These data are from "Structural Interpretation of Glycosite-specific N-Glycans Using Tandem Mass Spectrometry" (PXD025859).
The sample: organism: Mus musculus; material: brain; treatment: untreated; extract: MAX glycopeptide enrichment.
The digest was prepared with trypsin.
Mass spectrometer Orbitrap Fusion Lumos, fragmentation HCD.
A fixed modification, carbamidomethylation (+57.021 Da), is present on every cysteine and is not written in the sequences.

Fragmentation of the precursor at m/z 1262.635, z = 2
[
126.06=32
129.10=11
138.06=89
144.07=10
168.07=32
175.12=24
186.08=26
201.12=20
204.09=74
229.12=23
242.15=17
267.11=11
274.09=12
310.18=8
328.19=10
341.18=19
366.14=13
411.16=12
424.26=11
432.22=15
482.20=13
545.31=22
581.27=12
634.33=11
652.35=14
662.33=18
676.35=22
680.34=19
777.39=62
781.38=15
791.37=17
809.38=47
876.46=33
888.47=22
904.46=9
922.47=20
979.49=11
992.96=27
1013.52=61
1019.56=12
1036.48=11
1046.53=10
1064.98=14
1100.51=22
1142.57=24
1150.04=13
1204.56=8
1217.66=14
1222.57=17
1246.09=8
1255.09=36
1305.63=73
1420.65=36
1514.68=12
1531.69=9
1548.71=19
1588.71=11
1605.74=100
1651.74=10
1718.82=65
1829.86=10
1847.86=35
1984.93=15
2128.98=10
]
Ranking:
* GAIVTVSSGSCCKPTPQLAAFSASK [60%]
* KPDPMCVFTYVQSLYNHLRR [15%]
Assignments for the leading candidate:
* 1019.56 = y10
* 1217.66 = y12
* 242.15 = b3
* 922.47 = b18 2+
* 129.10 = y1-H2O
* 424.26 = b5-H2O